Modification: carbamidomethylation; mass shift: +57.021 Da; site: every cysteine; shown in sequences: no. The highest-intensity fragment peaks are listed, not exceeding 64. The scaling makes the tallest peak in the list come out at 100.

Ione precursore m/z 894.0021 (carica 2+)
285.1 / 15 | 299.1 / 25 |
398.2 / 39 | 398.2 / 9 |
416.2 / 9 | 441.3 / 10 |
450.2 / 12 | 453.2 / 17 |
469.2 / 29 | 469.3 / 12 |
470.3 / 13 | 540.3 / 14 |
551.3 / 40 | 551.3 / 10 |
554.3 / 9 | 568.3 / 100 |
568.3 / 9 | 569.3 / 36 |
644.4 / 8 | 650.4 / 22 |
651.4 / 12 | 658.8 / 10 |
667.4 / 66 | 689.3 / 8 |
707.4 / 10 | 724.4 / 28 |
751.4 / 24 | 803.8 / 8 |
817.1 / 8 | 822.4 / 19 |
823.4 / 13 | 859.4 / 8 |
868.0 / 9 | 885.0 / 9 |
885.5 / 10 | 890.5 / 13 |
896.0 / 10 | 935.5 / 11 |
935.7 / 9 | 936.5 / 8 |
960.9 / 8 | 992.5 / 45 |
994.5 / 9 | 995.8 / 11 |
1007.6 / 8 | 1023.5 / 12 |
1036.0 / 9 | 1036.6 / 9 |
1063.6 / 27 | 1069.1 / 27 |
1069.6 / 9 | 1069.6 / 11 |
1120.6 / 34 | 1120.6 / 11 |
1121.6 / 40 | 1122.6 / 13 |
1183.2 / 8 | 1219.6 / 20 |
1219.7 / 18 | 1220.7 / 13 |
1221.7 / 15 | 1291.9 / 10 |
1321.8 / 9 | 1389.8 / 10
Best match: ALNVAVVGAGLAGMITAMK
Match confidence: 99%
Mods: none; Elemental formula: C78H139N21O22S2; Calculated monoisotopic mass: 1785.9845 Da; Matched intensity: 55%; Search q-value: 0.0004; Protein: Zeta-carotene desaturase, chloroplastic/chromoplastic (crtQ, A0A455R611); Residues: 170-188; Stretches of unproven order: A1-N3, G13-I15, T16-K19
What each peak is: 568.3 b6 | 667.4 b7 | 992.5 y10 | 551.3 b6-NH3 | 398.2 b4 | 1120.6 y12 | 469.2 b5 | 724.4 b8 | 1063.6 y11 | 299.1 b3 | 751.4 y7 | 650.4 b7-NH3 | 1219.6 y13 | 822.4 y8 | 540.3 a6 | 450.2 y4 | 651.4 b7-NH3 13C | 935.5 y9 | 441.3 a5 | 707.4 b8-NH3 | 1389.8 y15 | 1036.6 b12 | 885.0 precursor-H2O++

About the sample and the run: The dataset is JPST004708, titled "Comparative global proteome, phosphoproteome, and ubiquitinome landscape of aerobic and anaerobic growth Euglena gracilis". Source organism: Euglena gracilis. Recorded for this sample: strain: NIES-48; material: cells; treatment: aerobic; medium: nitrogen-free modified Cramer-Myers medium pH 3.5; extract: K-epsilon-GG ubiquitin remnant peptide enrichment; method: timsTOF HT, 60 min gradient, DDA. Digestion of the proteins employed trypsin. Fragment tolerance: 0.5 m/z.